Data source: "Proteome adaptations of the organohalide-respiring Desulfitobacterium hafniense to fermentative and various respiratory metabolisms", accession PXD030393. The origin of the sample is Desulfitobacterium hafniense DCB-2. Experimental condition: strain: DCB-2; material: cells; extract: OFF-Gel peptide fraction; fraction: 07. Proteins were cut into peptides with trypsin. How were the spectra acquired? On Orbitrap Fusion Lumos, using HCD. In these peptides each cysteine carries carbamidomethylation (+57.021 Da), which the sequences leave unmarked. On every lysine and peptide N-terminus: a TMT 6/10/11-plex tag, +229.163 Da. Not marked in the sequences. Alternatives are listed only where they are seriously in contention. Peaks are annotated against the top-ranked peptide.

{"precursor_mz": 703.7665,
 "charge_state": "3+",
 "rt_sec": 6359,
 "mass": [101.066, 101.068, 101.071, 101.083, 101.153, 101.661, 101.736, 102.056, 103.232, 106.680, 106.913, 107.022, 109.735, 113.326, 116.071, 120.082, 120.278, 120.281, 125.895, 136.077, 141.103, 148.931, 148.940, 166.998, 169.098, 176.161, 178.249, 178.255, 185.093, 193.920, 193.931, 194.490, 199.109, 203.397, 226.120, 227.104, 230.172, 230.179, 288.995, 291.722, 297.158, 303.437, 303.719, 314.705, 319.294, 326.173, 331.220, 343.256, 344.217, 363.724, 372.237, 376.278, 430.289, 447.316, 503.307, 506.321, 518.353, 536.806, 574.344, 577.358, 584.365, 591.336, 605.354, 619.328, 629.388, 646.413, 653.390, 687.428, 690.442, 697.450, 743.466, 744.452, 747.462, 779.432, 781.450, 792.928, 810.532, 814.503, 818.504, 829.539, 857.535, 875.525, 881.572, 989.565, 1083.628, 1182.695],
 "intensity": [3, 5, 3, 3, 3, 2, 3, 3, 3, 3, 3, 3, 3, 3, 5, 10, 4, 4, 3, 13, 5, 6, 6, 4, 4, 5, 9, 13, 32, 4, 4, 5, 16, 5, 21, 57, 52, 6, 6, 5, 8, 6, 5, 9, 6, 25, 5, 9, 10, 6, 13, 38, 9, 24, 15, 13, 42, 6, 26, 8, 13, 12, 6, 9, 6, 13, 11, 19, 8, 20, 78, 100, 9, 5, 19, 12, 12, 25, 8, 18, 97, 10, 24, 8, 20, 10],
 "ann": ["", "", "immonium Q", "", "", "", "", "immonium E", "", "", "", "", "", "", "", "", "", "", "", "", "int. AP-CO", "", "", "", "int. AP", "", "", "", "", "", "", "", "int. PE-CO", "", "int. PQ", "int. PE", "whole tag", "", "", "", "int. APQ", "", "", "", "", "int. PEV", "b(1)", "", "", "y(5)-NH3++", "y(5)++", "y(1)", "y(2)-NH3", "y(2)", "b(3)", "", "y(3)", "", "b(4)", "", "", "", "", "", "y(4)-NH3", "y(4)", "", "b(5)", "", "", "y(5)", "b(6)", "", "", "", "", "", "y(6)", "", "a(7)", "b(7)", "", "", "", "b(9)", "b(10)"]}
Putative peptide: TTAALGLPEVLAPQAAK
How sure: 0.99
Precursor error: +7.9 ppm
Share of listed intensity explained: 63%
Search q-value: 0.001
Species: Desulfitobacterium hafniense
Observed mass: 2108.278 Da
Peptide ends: one end was not made by the enzyme
Order not fixed by the main ion series: T2-A3, P8-E9